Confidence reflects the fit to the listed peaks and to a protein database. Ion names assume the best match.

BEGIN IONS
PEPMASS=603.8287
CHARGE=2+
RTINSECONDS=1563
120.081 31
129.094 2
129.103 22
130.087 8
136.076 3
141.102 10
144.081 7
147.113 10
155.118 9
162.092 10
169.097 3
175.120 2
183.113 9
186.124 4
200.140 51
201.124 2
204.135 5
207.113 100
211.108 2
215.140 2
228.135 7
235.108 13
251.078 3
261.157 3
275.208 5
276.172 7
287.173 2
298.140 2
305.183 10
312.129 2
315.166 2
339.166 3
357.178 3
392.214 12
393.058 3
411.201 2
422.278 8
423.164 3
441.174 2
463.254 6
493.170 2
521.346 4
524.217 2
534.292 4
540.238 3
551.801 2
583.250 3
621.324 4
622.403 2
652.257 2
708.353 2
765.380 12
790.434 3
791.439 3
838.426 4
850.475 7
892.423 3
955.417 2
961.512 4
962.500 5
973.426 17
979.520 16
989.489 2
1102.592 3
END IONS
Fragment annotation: y1 +K = 147.113 | y2 +K = 275.208 | y3 +F = 422.278 | y4 +V = 521.346 | y5 +T = 622.403 | y7 +NN = 850.475 | y8 +E = 979.520 | b2 +NI = 228.135 | b3 +E = 357.178 | y1-H2O = 129.103 | y1-NH3 = 130.087 | y8-H2O = 961.512 | y8-NH3 = 962.500 | b2-NH3 = 211.108 | b3-H2O = 339.166 | a2 = 200.140 | NTV internal = 315.166 | immonium F = 120.081
Top hit: NIENNTVFKK (prob. 0.99)
Mods: none | Mass error: +2.0 ppm | Explained intensity: 38% | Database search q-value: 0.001 | Measured neutral mass: 1205.643 Da | Stretches of unproven order: N1-I2

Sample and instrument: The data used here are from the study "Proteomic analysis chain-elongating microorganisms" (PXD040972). Experimental condition: organism: Clostridium kluyveri-dominated enrichment culture; material: cell pellet; medium: mineral medium. The proteins underwent trypsin digestion. Instrument and fragmentation method: Q Exactive, HCD.